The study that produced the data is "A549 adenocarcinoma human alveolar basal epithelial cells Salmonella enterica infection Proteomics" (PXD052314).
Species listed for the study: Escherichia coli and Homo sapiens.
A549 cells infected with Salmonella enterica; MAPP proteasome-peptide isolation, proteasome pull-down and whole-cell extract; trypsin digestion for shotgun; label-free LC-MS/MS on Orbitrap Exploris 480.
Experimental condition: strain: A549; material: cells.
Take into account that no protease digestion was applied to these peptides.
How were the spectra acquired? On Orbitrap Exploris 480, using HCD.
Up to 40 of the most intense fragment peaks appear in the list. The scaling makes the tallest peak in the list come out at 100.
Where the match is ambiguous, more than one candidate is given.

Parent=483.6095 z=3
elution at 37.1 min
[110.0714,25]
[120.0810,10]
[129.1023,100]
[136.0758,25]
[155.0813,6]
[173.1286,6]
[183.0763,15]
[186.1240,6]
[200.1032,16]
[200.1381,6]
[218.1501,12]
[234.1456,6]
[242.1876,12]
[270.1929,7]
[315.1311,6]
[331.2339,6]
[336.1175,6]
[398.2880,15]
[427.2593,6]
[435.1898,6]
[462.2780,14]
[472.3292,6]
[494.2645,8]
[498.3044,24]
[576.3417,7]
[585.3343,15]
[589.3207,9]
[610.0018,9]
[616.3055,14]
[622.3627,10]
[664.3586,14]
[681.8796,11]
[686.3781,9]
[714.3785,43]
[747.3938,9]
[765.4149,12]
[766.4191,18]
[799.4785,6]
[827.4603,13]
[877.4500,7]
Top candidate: RLLDSEIKIM(ox)KS
Estimated probability: 0.99
PTMs: oxidation on M10; Theoretical neutral mass: 1447.8069 Da; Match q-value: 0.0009; Protein match: 26S proteasome regulatory subunit 6A (PSMC3, P17980); Protein positions: 46-57; Precursor neutral mass: 1447.807 Da; Order not shown by the fragments: R1-L2, L3-D4, I9-M10, K11-S12
Peaks accounted for: y2 +KS at 234.1456 | y4 +IM(ox) at 494.2645 | y5 +K at 622.3627 | b2 +RL at 270.1929 | b4 +LD at 498.3044 | b5 +S at 585.3343 | b6 +E at 714.3785 | b7 +I at 827.4603 | precursor-CH4SO+++ at 462.2780